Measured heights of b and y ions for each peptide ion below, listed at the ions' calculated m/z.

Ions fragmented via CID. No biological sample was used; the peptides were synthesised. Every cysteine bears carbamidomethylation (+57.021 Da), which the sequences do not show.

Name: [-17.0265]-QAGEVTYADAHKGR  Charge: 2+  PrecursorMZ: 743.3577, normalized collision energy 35
232.140:15 y2
240.098:11 b3
360.235:24 y3
369.140:48 b4
377.701:6 y7²⁺
468.209:27 b5
497.294:44 y4
509.757:42 y9²⁺
559.291:64 y10²⁺
563.744:3 b11²⁺
568.331:100 y5
569.257:80 b6
623.812:37 y11²⁺
627.791:5 b12²⁺
652.323:17 y12²⁺
656.302:9 b13²⁺
683.358:66 y6
732.320:9 b7
754.395:85 y7
803.357:11 b8
917.459:91 y8
918.384:34 b9
989.421:3 b10
1018.506:96 y9
1117.575:11 y10
1126.480:16 b11
1246.617:5 y11
1254.575:25 b12
1311.596:12 b13

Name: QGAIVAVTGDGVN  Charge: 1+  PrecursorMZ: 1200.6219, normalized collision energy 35
469.277:2 b5
540.314:5 b6
562.247:13 y6
639.382:10 b7
661.315:5 y7
732.352:20 y8
740.430:9 b8
831.421:13 y9
912.479:33 b10
944.505:5 y10
969.500:27 b11
1068.568:100 b12
1072.563:3 y12